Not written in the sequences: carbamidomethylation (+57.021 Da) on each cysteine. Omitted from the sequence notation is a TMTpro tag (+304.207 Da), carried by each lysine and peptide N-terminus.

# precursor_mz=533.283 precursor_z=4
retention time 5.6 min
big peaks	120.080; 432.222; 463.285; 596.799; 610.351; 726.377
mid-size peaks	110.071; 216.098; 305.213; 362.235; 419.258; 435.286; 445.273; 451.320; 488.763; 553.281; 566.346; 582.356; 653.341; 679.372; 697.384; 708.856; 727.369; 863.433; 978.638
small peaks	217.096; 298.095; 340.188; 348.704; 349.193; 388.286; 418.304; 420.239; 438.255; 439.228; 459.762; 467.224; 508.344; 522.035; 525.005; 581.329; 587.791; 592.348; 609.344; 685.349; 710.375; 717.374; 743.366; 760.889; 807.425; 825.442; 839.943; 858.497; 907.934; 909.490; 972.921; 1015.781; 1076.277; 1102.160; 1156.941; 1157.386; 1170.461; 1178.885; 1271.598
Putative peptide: GTFSQLSELHCDK
ID confidence: confident, 99%
Mods: only the fixed ones
Calculated mass: 2129.1072 Da
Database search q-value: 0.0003
Protein match: Hemoglobin subunit delta (HBD, P02042)
Organism: Homo sapiens
Stretches of unproven order: none
Labelled peaks: {"immonium H": 110.071, "immonium F": 120.080, "int(SQ)": 216.098, "int(HC)": 298.095, "intact tag": 305.213, "b1": 362.235, "y4(2+)": 432.222, "a2": 435.286, "b2-18": 445.273, "y1": 451.320, "b2": 463.285, "int(SELH)": 467.224, "y5(2+)": 488.763, "y6(2+)": 553.281, "y2": 566.346, "a3": 582.356, "y7-18(2+)": 587.791, "y7(2+)": 596.799, "b3": 610.351, "y8(2+)": 653.341, "b4-18": 679.372, "b4": 697.384, "y9-17(2+)": 708.856, "y9(2+)": 717.374, "y3": 726.377, "y10(2+)": 760.889, "b5-18": 807.425, "b5": 825.442, "y4": 863.433}

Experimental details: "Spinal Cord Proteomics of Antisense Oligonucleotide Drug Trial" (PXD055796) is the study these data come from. This one is from Homo sapiens. Digested with trypsin. The peptide ions were fragmented by HCD; the mass spectrometer was Orbitrap Astral.